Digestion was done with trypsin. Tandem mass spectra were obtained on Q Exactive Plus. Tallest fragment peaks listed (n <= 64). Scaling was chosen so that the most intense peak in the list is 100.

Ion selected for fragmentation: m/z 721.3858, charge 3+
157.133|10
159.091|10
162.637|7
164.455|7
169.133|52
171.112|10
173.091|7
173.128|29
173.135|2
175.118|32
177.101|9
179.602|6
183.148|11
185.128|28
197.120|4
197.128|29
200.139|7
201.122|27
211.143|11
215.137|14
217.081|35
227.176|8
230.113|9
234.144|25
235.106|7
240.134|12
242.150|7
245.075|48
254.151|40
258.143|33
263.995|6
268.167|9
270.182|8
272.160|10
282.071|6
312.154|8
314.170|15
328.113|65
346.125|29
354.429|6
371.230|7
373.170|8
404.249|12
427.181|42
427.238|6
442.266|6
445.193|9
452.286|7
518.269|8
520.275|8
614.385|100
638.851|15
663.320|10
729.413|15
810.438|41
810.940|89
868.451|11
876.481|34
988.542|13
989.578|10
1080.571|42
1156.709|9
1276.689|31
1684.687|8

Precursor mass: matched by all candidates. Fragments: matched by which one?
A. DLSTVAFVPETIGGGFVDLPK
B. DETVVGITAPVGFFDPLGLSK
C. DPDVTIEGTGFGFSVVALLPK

The answer is B. For the b and y ions, the match counts are 0 for A, 11 for B and 2 for C.

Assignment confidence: 0.99
Matched peaks: int. PV-28 at 169.133, int. GI at 171.112, int. TA at 173.091, int. TV-28 at 173.128, int. PL-28 at 183.148, int. PV at 197.128, int. TV at 201.122, int. PL at 211.143, int. IT at 215.137, a2 at 217.081, y2 at 234.144, int. GLS-18 at 240.134, b2 at 245.075, int. PVG at 254.151, int. GLS at 258.143, int. APV at 268.167, int. VGI at 270.182, int. GIT at 272.160, b3-18 at 328.113, b3 at 346.125, int. VGIT at 371.230, y4 at 404.249, b4-18 at 427.181, b4 at 445.193, y6 at 614.385, y12^2 at 638.851, y7 at 729.413, y8 at 876.481, y10 at 1080.571, y12 at 1276.689